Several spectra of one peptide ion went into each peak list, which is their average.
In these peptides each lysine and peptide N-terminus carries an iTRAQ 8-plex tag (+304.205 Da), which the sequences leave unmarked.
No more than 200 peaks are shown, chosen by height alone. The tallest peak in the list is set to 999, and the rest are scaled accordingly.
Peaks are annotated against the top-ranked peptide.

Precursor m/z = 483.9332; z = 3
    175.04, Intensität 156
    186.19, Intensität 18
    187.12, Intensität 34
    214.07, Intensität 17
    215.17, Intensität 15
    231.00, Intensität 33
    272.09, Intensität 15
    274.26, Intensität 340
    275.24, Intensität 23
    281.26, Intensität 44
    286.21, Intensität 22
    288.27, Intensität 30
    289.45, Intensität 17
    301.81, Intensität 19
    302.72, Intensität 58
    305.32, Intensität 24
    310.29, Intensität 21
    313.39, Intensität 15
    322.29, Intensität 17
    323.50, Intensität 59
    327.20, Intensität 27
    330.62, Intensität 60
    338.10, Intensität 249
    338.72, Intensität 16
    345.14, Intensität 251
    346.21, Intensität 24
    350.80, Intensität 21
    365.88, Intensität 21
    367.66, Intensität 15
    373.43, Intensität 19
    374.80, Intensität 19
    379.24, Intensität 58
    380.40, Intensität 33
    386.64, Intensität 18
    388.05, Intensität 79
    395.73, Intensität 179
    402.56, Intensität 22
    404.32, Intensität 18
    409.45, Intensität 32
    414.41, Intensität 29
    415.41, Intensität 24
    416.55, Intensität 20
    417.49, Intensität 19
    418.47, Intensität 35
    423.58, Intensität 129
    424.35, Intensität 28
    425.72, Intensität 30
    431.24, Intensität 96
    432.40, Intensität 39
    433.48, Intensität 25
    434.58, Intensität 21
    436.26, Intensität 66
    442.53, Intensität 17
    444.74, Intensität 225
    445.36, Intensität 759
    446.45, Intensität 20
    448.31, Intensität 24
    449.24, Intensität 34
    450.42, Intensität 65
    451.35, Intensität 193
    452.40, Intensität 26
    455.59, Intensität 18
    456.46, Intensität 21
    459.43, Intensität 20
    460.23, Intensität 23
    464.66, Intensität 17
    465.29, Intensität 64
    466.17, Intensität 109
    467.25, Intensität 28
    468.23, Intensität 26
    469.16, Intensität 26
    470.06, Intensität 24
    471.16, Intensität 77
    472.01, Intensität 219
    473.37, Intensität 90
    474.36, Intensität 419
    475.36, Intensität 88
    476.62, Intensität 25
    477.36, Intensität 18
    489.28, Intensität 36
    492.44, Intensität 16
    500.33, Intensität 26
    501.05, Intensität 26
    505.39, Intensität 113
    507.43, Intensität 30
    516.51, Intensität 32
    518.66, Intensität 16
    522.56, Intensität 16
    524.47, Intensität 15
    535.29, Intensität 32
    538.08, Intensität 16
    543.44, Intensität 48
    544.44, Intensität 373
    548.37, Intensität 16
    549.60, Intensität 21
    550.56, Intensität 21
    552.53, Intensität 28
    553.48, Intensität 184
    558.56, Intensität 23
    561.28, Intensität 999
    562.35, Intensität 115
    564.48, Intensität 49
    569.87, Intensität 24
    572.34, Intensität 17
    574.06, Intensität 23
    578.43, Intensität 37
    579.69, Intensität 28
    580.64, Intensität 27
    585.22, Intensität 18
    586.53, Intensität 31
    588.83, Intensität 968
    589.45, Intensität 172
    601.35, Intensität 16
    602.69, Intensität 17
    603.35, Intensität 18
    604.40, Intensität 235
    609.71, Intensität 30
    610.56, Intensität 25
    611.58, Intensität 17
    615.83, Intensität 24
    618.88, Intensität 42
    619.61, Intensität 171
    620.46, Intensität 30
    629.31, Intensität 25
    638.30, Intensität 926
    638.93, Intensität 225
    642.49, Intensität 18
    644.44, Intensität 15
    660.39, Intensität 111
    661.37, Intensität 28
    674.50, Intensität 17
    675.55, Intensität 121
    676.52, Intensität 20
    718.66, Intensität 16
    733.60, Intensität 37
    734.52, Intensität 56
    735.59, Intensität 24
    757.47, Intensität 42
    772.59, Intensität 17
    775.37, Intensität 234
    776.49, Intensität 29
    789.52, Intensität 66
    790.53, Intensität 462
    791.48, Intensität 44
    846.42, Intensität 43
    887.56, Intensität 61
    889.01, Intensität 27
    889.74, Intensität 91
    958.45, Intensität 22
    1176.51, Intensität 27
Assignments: 175.04 (y(1) +R); 274.26 (y(2) +V); 345.14 (y(3) +A); 474.36 (y(4) +E); 561.28 (y(5) +S); 660.39 (y(6) +V); 775.37 (y(7) +D); 846.42 (y(8) +A); 423.58 (y(8)^2+); 473.37 (y(9)^2+ +V); 505.39 (b(2) +AE); 604.40 (b(3) +V); 675.55 (b(4) +A); 790.53 (b(5) +D); 395.73 (b(5)^2+); 889.74 (b(6) +V); 445.36 (b(6)^2+); 553.48 (b(8)^2+ +SE); 1176.51 (b(9) +A); 588.83 (b(9)^2+); 638.30 (b(10)^2+ +V); 544.44 (b(8)-18^2+); 475.36 (y(4) iso1); 562.35 (y(5) iso1); 661.37 (y(6) iso1); 676.52 (b(4) iso1); 776.49 (y(7) iso1); 791.48 (b(5) iso1)
First choice: AEVADVSEAVR
Assignment confidence: very high
Could also be: none found
Elemental formula: C54[13C]7H104N17[15N]O22
Cleavages seen: 9 of 10
Taxon: Arabidopsis thaliana

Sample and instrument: The sample was taken from Arabidopsis thaliana. Fragmentation technique: CID. Fragments were measured at unit resolution, so match them within 0.5 m/z.